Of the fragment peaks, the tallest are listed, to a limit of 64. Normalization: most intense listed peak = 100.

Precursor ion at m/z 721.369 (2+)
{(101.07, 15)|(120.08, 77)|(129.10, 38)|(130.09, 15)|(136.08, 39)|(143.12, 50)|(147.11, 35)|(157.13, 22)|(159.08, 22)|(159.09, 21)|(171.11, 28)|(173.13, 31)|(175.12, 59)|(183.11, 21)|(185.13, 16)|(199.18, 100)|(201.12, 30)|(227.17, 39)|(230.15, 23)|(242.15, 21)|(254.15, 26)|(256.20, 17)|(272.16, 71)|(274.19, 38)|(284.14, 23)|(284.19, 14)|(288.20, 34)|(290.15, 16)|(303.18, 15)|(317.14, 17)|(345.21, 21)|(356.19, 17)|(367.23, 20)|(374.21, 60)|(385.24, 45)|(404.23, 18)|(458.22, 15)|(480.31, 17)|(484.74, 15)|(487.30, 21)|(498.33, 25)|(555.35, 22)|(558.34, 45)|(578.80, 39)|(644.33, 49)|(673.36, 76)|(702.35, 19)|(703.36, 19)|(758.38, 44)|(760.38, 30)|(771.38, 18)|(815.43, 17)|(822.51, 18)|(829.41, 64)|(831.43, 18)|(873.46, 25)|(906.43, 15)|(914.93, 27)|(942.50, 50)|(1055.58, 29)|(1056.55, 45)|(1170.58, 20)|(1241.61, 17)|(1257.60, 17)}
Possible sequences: {"GLDPWIE[+57.0215]VDGGVK": "very low", "GLDPWIEVD[+57.0215]GGVK": "very low"}
Neutral mass: 1440.723 Da
Peak annotations, taking the likeliest candidate:
129.10,y1-18
130.09,y1-17
143.12,a2
147.11,y1
159.09,imm W
171.11,b2
458.22,y5-17
578.80,y10^2
760.38,y7
873.46,y8

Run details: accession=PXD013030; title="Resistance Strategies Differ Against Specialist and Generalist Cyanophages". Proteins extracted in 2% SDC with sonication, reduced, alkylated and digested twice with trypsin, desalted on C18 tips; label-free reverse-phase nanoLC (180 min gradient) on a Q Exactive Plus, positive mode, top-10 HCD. Cleavage enzyme: trypsin. Spectra were acquired by HCD fragmentation.